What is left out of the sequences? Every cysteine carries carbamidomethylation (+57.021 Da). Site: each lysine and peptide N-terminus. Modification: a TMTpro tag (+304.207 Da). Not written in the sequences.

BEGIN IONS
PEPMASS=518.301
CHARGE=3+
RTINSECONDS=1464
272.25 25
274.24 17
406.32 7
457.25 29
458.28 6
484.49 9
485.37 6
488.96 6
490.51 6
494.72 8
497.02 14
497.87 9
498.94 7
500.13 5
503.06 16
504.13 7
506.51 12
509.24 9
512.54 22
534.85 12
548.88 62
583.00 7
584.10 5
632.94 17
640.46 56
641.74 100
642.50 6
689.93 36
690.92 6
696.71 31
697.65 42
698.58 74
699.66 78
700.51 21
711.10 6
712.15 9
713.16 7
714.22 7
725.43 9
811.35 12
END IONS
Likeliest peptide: RPLAPQEPANR
Reliability: confident, 99%
Formula: C61[13C]7H114N20[15N]2O19
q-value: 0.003
Stretches of unproven order: R1-A4, P8-A9
Peak labels:
- 548.88: b7++
- 689.93: b10++
- 457.25: y4
- 512.54: p-H2O+++
- 632.94: b9++
- 811.35: y7
- 725.43: b4-NH3
- 484.49: b6++
- 406.32: y7++
- 714.22: y6
- 458.28: y4 isotope

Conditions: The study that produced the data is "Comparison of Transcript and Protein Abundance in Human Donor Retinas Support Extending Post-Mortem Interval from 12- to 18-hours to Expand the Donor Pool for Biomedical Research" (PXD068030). The sample was prepared from Homo sapiens. Conditions of this sample: material: retina (macular punch inferior to fovea); mixed in multiplex: post-mortem interval 12 h and 18 h, 7 donors; fraction: high pH fraction 21% acetonitrile. For digestion, trypsin was used. Which instrument and fragmentation? Orbitrap Eclipse and CID. Low-resolution MS/MS; allow 0.5 m/z on fragment masses.